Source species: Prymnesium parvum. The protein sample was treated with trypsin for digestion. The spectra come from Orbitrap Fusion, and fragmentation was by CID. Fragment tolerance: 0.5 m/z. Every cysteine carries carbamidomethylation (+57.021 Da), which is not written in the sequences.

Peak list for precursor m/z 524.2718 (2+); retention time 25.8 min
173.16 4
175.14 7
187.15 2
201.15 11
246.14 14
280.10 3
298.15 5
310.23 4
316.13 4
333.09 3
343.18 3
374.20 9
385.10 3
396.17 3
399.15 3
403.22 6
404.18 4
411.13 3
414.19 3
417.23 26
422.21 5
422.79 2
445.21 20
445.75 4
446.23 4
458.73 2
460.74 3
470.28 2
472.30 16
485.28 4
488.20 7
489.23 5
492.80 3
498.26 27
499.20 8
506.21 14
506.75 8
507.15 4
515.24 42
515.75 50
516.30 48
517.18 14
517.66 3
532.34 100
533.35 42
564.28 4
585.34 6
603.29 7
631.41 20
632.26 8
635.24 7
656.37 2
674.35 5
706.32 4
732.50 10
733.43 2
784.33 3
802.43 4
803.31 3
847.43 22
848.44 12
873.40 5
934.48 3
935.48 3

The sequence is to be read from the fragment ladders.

Charge 2+ and m/z 524.2718 put the neutral mass of the precursor at 1046.529 Da.

y series from the C-terminal end, starting value H2O + H+ (19.018):
y1 175.14: +156.12 = R
y2 246.14: +71.00 = A
y3 374.20: +128.06 = K/Q
y4 445.21: +71.01 = A
y5 532.34: +87.13 = S
y6 631.41: +99.07 = V
y7 732.50: +101.09 = T
y8 847.43: +114.93 = D
y9 934.48: +87.05 = S
From the last y ion up to MH+: 113.06 = L/I

b ladder as read from the N-terminus, with a proton (1.007) as the base:
b2 201.15: +200.14 = perhaps A + E, or L/I + S, or T + V (order unknown)
b3 316.13: +114.98 = D
b4 417.23: +101.10 = T
b5 516.30: +99.07 = V
b6 603.29: +86.99 = S
b7 674.35: +71.06 = A
b8 802.43: +128.08 = K/Q
b9 873.40: +70.97 = A
From the last b ion to the whole peptide (MH+, less water): 156.13 = R

The matched peptide is LSDTVSAQAR, calculated mass 1046.536 Da. Telling L from I or K from Q takes more than these masses.

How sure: 99%
Peak identities: 175.14 = y1+; 246.14 = y2+; 374.20 = y3+; 445.21 = y4+; 532.34 = y5+; 631.41 = y6+; 732.50 = y7+; 847.43 = y8+; 934.48 = y9+; 201.15 = b2+; 316.13 = b3+; 417.23 = b4+; 516.30 = b5+; 603.29 = b6+; 674.35 = b7+; 802.43 = b8+; 873.40 = b9+; 298.15 = b3-H2O+; 399.15 = b4-H2O+; 498.26 = b5-H2O+; 585.34 = b6-H2O+; 656.37 = b7-H2O+; 784.33 = b8-H2O+; 173.16 = a2+; 515.75 = parent-H2O++; 499.20 = b5-H2O+ isotope; 517.18 = b5+ isotope; 533.35 = y5+ isotope; 632.26 = y6+ isotope; 733.43 = y7+ isotope; 848.44 = y8+ isotope